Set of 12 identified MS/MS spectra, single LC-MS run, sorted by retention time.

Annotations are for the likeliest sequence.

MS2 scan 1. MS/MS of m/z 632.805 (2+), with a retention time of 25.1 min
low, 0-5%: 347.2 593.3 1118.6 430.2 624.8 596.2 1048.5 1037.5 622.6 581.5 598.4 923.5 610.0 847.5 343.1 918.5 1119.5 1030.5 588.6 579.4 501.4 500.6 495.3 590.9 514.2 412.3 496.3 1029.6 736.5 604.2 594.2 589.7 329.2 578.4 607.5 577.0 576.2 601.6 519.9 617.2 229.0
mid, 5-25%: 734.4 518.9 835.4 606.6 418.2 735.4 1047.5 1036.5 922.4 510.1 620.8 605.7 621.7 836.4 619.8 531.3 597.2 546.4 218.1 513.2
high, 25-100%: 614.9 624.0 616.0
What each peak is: 218.1 -> y2 +AK | 347.2 -> y3 +E | 418.2 -> y4 +A | 546.4 -> y5 +Q | 734.4 -> y7 +TS | 835.4 -> y8 +T | 922.4 -> y9 +S | 1036.5 -> y10 +N | 518.9 -> y10 2+ | 229.0 -> b2 +LD | 343.1 -> b3 +N | 430.2 -> b4 +S | 531.3 -> b5 +T | 847.5 -> b8 +TSQ | 918.5 -> b9 +A | 1047.5 -> b10 +E | 1118.6 -> b11 +A | 329.2 -> y3-H2O | 513.2 -> b5-H2O | 1030.5 -> b10-NH3 | 624.0 -> precursor-H2O 2+ | 735.4 -> y7 isotope | 836.4 -> y8 isotope | 923.5 -> y9 isotope | 1037.5 -> y10 isotope | 1048.5 -> b10 isotope | 1119.5 -> b11 isotope
Top hit: LDNSTTSQAEAK
Confidence: near certain
Not ruled out: none in contention
Calculated mass: 1263.5943 Da
Bonds covered: 9 of 11

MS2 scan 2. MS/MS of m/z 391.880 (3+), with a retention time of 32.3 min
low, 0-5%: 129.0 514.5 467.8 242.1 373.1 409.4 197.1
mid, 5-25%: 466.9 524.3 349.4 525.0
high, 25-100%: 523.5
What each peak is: 409.4 -> y8 2+ | 466.9 -> y9 2+ +D | 523.5 -> y10 2+ +L | 349.4 -> y10 3+ | 373.1 -> y11 3+ +A | 242.1 -> b3 +GAL
Top hit: GALDTAGVADRK
Confidence: very likely
Not ruled out: none in contention
Calculated mass: 1172.6149 Da
Bonds covered: 4 of 11

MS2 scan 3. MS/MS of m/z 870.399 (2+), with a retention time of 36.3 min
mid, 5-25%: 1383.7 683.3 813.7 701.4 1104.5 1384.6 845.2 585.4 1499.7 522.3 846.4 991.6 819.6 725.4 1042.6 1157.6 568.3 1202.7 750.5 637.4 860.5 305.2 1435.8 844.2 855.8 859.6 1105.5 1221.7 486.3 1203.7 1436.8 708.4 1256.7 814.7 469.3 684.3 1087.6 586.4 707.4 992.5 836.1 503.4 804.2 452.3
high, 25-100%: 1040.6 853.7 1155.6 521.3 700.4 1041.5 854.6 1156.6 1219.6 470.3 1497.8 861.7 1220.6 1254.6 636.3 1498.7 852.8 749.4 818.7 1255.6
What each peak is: 305.2 -> y3 +TGK | 521.3 -> y5 +SE | 636.3 -> y6 +D | 749.4 -> y7 +I | 1040.6 -> y9 +YQ | 1155.6 -> y10 +D | 1254.6 -> y11 +V | 1383.7 -> y12 +E | 1497.8 -> y13 +N | 813.7 -> y14 2+ +K | 486.3 -> b4 | 585.4 -> b5 +V | 700.4 -> b6 +D | 991.6 -> b8 +YQ | 1104.5 -> b9 +I | 1219.6 -> b10 +D | 1435.8 -> b12 +SE | 503.4 -> y5-H2O | 860.5 -> y8-NH3 | 469.3 -> b4-NH3 | 568.3 -> b5-NH3 | 683.3 -> b6-NH3 | 1087.6 -> b9-NH3 | 1202.7 -> b10-NH3 | 861.7 -> precursor-H2O 2+ | 522.3 -> y5 isotope | 586.4 -> b5 isotope | 637.4 -> y6 isotope | 684.3 -> b6-NH3 isotope | 701.4 -> b6 isotope | 750.5 -> y7 isotope | 992.5 -> b8 isotope | 1041.5 -> y9 isotope | 1105.5 -> b9 isotope | 1156.6 -> y10 isotope | 1203.7 -> b10-NH3 isotope | 1220.6 -> b10 isotope | 1255.6 -> y11 isotope | 1384.6 -> y12 isotope | 1436.8 -> b12 isotope | 1498.7 -> y13 isotope
Top hit: NKNEVDYQIDSETGK
Confidence: very likely
Not ruled out: none in contention
Calculated mass: 1738.8010 Da
Bonds covered: 10 of 14

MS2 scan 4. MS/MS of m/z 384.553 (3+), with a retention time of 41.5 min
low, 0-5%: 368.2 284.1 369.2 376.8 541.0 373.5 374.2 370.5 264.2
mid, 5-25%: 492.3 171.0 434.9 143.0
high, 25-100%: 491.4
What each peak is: 434.9 -> y7 2+ | 491.4 -> y8 2+ +L | 171.0 -> b2 +AV | 143.0 -> a2
Top hit: AVLILDEHNK
Confidence: very likely
Not ruled out: none in contention
Calculated mass: 1150.6346 Da
Bonds covered: 2 of 9

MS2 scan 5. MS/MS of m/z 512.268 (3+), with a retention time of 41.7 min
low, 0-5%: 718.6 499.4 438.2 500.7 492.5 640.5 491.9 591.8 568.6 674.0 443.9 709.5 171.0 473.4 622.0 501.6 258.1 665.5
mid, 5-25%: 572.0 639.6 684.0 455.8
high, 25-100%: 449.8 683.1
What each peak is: 639.6 -> y11 2+ | 683.1 -> y12 2+ +S | 455.8 -> y12 3+ | 718.6 -> y13 2+ +A | 572.0 -> y5-H2O | 449.8 -> y12-H2O 3+ | 438.2 -> b5-H2O
Top hit: VASPTQFTLDKGDR
Confidence: very likely
Not ruled out: none in contention
Calculated mass: 1533.7787 Da
Bonds covered: 3 of 13

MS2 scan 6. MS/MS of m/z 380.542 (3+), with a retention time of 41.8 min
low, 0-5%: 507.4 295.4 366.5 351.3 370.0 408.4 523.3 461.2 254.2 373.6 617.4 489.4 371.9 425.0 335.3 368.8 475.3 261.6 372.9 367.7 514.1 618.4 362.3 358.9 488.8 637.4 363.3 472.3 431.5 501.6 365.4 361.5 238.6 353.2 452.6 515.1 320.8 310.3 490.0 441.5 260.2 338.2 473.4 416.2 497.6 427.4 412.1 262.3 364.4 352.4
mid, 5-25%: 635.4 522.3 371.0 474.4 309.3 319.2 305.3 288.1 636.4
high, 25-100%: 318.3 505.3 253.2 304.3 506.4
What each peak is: 408.4 -> y3 +NFK | 505.3 -> y4 +P | 253.2 -> y4 2+ | 522.3 -> b4 | 635.4 -> b5 +I | 318.3 -> b5 2+ | 506.4 -> y4 isotope | 523.3 -> b4 isotope | 636.4 -> b5 isotope
Top hit: YKTEIPNFK
Confidence: near certain
Not ruled out: none in contention
Calculated mass: 1138.6023 Da
Bonds covered: 3 of 8

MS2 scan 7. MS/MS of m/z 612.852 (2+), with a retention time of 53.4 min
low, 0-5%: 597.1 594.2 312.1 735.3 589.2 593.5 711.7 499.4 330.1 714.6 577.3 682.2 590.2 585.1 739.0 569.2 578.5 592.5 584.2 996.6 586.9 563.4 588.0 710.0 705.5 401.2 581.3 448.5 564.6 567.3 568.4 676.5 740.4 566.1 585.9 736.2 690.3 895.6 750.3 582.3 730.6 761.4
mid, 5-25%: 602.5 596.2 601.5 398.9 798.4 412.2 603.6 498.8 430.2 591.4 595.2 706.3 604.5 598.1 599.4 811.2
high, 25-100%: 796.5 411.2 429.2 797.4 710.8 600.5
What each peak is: 602.5 -> y5 | 796.5 -> y7 +PP | 398.9 -> y7 2+ | 996.6 -> y9 +TV | 330.1 -> b3 +DIT | 429.2 -> b4 +V | 312.1 -> b3-H2O | 411.2 -> b4-H2O | 412.2 -> b4-H2O isotope | 430.2 -> b4 isotope | 603.6 -> y5 isotope | 797.4 -> y7 isotope
Top hit: DITVPPVNTIR
Confidence: very likely
Not ruled out: none in contention
Calculated mass: 1223.6874 Da
Bonds covered: 4 of 10

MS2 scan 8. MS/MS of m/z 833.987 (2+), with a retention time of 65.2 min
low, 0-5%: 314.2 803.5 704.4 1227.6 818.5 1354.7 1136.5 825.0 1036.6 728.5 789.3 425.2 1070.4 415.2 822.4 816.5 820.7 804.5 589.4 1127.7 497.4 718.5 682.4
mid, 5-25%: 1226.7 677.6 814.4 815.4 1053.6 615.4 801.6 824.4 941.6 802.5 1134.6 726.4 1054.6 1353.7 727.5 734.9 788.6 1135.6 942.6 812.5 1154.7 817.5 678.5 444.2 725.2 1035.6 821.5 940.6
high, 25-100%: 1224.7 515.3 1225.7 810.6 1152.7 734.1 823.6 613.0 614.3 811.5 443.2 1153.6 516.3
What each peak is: 515.3 -> y5 | 941.6 -> y9 | 1127.7 -> y11 +GE | 1224.7 -> y12 +P | 613.0 -> y12 2+ | 1353.7 -> y13 +E | 677.6 -> y13 2+ | 734.1 -> y14 2+ +I | 314.2 -> b3 +TVI | 443.2 -> b4 +E | 726.4 -> b7 +PGE | 940.6 -> b9 +IT | 1053.6 -> b10 +L | 1152.7 -> b11 +V | 425.2 -> b4-H2O | 821.5 -> b8-H2O | 1035.6 -> b10-H2O | 1134.6 -> b11-H2O | 415.2 -> a4 | 825.0 -> precursor-H2O 2+ | 444.2 -> b4 isotope | 516.3 -> y5 isotope | 942.6 -> y9 isotope | 1036.6 -> b10-H2O isotope | 1054.6 -> b10 isotope | 1135.6 -> b11-H2O isotope | 1153.6 -> b11 isotope | 1225.7 -> y12 isotope | 1354.7 -> y13 isotope
Top hit: TVIEPGEITLVPTGIK
Confidence: near certain
Not ruled out: none in contention
Calculated mass: 1665.9553 Da
Bonds covered: 8 of 15

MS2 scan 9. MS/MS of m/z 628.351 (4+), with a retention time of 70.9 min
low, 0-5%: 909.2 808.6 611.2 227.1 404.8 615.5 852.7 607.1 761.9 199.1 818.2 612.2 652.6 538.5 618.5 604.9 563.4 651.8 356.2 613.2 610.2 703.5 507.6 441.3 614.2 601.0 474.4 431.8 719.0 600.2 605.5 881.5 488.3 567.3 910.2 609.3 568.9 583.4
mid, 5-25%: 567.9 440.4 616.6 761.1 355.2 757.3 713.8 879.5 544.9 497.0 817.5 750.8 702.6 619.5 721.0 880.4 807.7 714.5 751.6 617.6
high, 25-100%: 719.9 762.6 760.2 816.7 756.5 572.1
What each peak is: 616.6 -> y11 2+ | 702.6 -> y13 2+ +TA | 760.2 -> y14 2+ +D | 816.7 -> y15 2+ +I | 544.9 -> y15 3+ | 909.2 -> y17 2+ +NA | 719.9 -> y20 3+ +PNQ | 762.6 -> y21 3+ +Q | 227.1 -> b2 +LI | 355.2 -> b3 +Q | 879.5 -> b8 | 440.4 -> b8 2+ | 497.0 -> b9 2+ +I | 199.1 -> a2 | 356.2 -> b3 isotope | 880.4 -> b8 isotope
Top hit: LIQPNQNAIDTAGLHTIEHLLAK
Confidence: very likely
Not ruled out: none in contention
Calculated mass: 2509.3653 Da
Bonds covered: 7 of 22

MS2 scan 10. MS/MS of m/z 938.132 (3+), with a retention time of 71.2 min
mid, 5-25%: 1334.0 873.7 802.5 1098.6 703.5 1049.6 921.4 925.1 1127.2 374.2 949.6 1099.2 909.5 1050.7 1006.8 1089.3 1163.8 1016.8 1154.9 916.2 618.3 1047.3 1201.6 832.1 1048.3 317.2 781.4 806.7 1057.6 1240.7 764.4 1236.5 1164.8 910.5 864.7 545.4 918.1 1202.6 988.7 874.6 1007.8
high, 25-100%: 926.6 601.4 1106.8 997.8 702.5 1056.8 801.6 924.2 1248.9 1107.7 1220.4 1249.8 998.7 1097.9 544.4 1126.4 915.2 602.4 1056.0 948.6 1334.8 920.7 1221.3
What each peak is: 317.2 -> y3 +GLK | 374.2 -> y4 +G | 544.4 -> y6 +GI | 601.4 -> y7 +G | 702.5 -> y8 +T | 801.6 -> y9 +V | 948.6 -> y10 +F | 1049.6 -> y11 +T | 806.7 -> y17 2+ | 1016.8 -> y20 2+ +QYE | 1236.5 -> y23 2+ +YLY | 618.3 -> b6 | 781.4 -> b7 +Y | 909.5 -> b8 +Q | 1201.6 -> b10 +YE | 832.1 -> b15 2+ | 1006.8 -> b18 2+ +TTF | 1056.0 -> b19 2+ +V | 1106.8 -> b20 2+ +T | 1163.8 -> b22 2+ +GG | 1220.4 -> b23 2+ +I | 1248.9 -> b24 2+ +G | 764.4 -> b7-NH3 | 873.7 -> b16-H2O 2+ | 924.2 -> b17-H2O 2+ | 997.8 -> b18-H2O 2+ | 1097.9 -> y21 2+ or b20-H2O 2+ | 1154.9 -> y22 2+ or b22-H2O 2+ | 545.4 -> y6 isotope | 602.4 -> y7 isotope | 703.5 -> y8 isotope | 802.5 -> y9 isotope | 910.5 -> b8 isotope | 949.6 -> y10 isotope | 1050.7 -> y11 isotope | 1202.6 -> b10 isotope
Top hit: GNGLYLYQYESGTDTTTFVTGGIGGLK
Confidence: near certain
Not ruled out: none in contention
Calculated mass: 2811.3603 Da
Bonds covered: 15 of 26

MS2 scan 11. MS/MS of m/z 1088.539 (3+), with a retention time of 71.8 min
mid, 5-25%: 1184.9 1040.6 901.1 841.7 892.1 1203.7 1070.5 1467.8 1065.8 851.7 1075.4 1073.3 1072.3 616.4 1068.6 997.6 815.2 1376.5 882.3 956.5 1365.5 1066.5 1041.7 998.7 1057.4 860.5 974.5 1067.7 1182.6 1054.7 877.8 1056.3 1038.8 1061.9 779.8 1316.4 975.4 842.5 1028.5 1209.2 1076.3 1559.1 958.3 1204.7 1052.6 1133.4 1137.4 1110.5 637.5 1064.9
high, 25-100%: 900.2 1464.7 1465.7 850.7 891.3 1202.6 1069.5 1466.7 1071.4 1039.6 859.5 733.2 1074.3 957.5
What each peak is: 997.6 -> y8 | 1110.5 -> y9 +I | 1464.7 -> y13 | 1039.6 -> y30 3+ | 850.7 -> b17 2+ | 900.2 -> b18 2+ +V | 1316.4 -> b26 2+ | 1465.7 -> y13 isotope
Top hit: FGNHLAEATVYANAVAAVPVSAINYSEDELK
Confidence: very likely
Not ruled out: none in contention
Calculated mass: 3262.6146 Da
Bonds covered: 6 of 30

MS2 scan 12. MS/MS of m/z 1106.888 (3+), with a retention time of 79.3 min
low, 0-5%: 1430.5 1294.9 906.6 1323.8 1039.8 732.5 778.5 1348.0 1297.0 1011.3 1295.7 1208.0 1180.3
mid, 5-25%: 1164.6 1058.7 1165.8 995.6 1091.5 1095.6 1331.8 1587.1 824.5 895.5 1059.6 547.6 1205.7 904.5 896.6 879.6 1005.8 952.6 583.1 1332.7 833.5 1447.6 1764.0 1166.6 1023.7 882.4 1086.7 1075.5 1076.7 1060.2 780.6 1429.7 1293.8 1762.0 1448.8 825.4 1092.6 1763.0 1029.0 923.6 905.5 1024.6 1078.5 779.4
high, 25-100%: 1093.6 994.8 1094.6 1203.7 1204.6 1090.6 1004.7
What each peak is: 732.5 -> y7 | 833.5 -> y8 +T | 1093.6 -> y10 +PY | 547.6 -> y10 2+ | 1164.6 -> y11 +A | 583.1 -> y11 2+ | 1293.8 -> y12 +E | 779.4 -> y14 2+ +TY | 994.8 -> y18 2+ | 1058.7 -> y19 2+ +K | 904.5 -> b8 | 1090.6 -> b9 +W | 1203.7 -> b10 +L | 1331.8 -> b11 +K | 1762.0 -> b15 | 1587.1 -> b28 2+ | 1004.7 -> b17-H2O 2+ | 905.5 -> b8 isotope | 1091.5 -> b9 isotope | 1094.6 -> y10 isotope | 1165.8 -> y11 isotope | 1204.6 -> b10 isotope | 1294.9 -> y12 isotope | 1332.7 -> b11 isotope | 1763.0 -> b15 isotope
Top hit: (-17.03)-QQSVSLDYWLKPSFVTYEAPYTNGVSEVK
Confidence: very likely
Not ruled out: none in contention
Calculated mass: 3317.6132 Da
Bonds covered: 11 of 28

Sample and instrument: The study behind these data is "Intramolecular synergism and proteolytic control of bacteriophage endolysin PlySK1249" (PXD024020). Species in the dataset: Streptococcus agalactiae FSL S3-026 and Streptococcus dysgalactiae subsp. equisimilis SK1249. The protein sample was treated with trypsin for digestion. Low-resolution MS/MS; allow 0.5 m/z on fragment masses.